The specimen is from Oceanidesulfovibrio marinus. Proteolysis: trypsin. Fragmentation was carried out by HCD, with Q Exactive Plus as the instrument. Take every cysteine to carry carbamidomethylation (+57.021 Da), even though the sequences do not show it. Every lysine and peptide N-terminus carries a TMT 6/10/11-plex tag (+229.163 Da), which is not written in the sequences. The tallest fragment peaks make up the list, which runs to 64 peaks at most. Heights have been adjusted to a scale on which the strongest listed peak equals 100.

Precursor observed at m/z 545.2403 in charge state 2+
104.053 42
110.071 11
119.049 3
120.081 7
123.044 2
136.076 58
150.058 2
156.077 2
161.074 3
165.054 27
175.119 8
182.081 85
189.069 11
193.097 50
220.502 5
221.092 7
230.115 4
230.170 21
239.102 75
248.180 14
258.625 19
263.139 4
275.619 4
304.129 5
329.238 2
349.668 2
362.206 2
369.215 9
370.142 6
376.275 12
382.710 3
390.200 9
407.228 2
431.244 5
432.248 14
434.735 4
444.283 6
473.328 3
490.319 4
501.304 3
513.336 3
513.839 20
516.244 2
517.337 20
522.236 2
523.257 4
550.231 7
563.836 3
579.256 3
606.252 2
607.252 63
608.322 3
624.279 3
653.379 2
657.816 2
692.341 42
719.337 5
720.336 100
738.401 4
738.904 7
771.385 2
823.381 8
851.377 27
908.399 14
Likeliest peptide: CCGLMGY - 99%
Elemental formula: C42[13C]4H73N10[15N]O13S3 | Calculated monoisotopic mass: 1088.4656 Da | Share of listed intensity explained: 65% | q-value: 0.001 | Neutral mass: 1088.466 Da | Order not fixed by the main ion series: none
Identified fragments:
immonium M: 104.053
immonium Y: 136.076
MG-CO internal: 161.074
y1: 182.081
MG internal: 189.069
y2-H2O: 221.092
cleaved tag: 230.170
y2: 239.102
a1: 362.206
y3: 370.142
b1: 390.200
a2: 522.236
b2: 550.231
a3: 579.256
b3: 607.252
a4: 692.341
b4: 720.336
a5: 823.381
b5: 851.377
b6: 908.399